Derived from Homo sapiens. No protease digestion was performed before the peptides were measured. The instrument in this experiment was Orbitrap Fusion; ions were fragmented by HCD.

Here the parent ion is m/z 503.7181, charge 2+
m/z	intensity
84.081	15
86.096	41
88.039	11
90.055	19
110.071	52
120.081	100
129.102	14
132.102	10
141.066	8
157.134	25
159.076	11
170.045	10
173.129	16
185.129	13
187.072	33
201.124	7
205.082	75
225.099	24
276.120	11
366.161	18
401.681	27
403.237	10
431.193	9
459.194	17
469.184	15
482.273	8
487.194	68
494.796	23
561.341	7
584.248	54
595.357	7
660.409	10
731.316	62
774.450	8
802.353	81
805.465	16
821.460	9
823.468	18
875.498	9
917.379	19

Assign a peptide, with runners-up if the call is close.
HSFDPFADA
Match confidence: 99%

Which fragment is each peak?
120.08 -> immonium F, 802.35 -> b(7), 205.08 -> y(2), 487.19 -> b(4), 731.32 -> b(6), 584.25 -> b(5), 110.07 -> immonium H, 187.07 -> y(2)-H2O, 401.68 -> b(7)^2, 225.10 -> b(2), 90.06 -> y(1), 917.38 -> b(8), 366.16 -> b(6)^2, 459.19 -> b(8)^2, 469.18 -> b(4)-H2O, 276.12 -> y(3), 88.04 -> immonium D, 431.19 -> DPFA internal
Probably mixed in: KLTAFVNTL/2 at m/z 503.80, with 132.10 -> y(1), 561.34 -> b(5), 660.41 -> b(6), 774.45 -> b(7), 875.50 -> b(8)